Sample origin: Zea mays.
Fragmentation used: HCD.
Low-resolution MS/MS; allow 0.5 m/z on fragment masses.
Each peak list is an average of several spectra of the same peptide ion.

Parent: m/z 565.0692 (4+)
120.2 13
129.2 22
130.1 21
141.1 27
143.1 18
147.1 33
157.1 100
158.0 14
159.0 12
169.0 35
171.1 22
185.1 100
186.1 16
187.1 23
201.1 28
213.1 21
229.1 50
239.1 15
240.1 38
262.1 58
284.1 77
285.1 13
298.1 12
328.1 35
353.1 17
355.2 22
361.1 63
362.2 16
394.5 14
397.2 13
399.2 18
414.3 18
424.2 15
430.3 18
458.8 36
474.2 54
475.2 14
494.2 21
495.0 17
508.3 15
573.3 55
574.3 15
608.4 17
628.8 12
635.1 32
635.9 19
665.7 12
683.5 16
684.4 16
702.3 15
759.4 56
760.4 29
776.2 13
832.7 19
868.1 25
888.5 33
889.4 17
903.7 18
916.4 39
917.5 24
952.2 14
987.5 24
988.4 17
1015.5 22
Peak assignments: 147.1 [y1 +K], 262.1 [y2 +D], 361.1 [y3 +V], 474.2 [y4 +I], 573.3 [y5 +V], 702.3 [y6 +E], 759.4 [y7 +G], 888.5 [y8 +E], 987.5 [y9 +V], 494.2 [y9^2], 832.7 [y16^2], 868.1 [y17^2 +A], 903.7 [y18^2 +A], 952.2 [y19^2 +P], 635.1 [y19^3], 185.1 [b2 +AL], 284.1 [b3 +V], 355.2 [b4 +A], 635.9 [b14^2], 157.1 [a2], 362.2 [y3 M+1], 475.2 [y4 M+1], 574.3 [y5 M+1], 760.4 [y7 M+1], 889.4 [y8 M+1], 988.4 [y9 M+1]
Best candidate: ALVAPAALIAHNAGVEGEVIVDK [99%]
Theoretical neutral mass: 2256.2478 Da
Matched intensity: 55%
Cleavages seen: 15 of 22
Order taken from the database: A1-L2, L8-G14